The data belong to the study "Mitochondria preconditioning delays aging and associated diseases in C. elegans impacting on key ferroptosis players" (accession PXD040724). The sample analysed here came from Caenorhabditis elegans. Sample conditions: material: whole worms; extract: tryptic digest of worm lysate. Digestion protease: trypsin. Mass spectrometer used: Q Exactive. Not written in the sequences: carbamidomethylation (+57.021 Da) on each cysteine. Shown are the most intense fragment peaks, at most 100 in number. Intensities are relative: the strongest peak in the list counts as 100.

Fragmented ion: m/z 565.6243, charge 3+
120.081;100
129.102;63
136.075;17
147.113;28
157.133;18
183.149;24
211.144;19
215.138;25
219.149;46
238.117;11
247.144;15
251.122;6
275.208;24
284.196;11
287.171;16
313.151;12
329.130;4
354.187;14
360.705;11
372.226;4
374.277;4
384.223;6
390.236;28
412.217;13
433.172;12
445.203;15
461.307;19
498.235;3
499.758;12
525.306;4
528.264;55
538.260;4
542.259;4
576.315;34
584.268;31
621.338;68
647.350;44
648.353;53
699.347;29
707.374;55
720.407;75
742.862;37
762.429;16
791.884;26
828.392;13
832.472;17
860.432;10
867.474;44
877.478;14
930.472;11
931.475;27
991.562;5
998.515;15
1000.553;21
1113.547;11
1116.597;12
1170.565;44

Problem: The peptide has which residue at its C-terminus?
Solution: Lysine, symbol K.

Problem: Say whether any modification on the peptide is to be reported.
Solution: No, there is none to report.

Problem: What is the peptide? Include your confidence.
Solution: LPSAGVGDMFVCSVKK
Match probability: 99%

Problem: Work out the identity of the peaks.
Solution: 120.081 immonium F, 129.102 y1-18, 147.113 y1, 183.149 a2, 211.144 b2, 219.149 FV-28 internal, 247.144 FV internal, 275.208 y2, 313.151 PSAG internal, 360.705 y6^2+, 374.277 y3, 412.217 PSAGV internal, 461.307 y4, 499.758 y8^2+, 525.306 b6, 621.338 y5, 699.347 y13^2+, 720.407 y6, 742.862 y14^2+, 828.392 b9, 867.474 y7, 998.515 y8, 1113.547 y9, 1170.565 y10

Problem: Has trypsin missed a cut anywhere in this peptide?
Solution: Count: 1. Location: after K15.

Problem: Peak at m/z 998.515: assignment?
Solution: You are looking at y8 at m/z 998.515, which corresponds to the last 8 residues (MFVCSVKK), charge 1+.

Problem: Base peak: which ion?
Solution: Peak m/z 120.081 -> immonium F: the immonium ion of phenylalanine.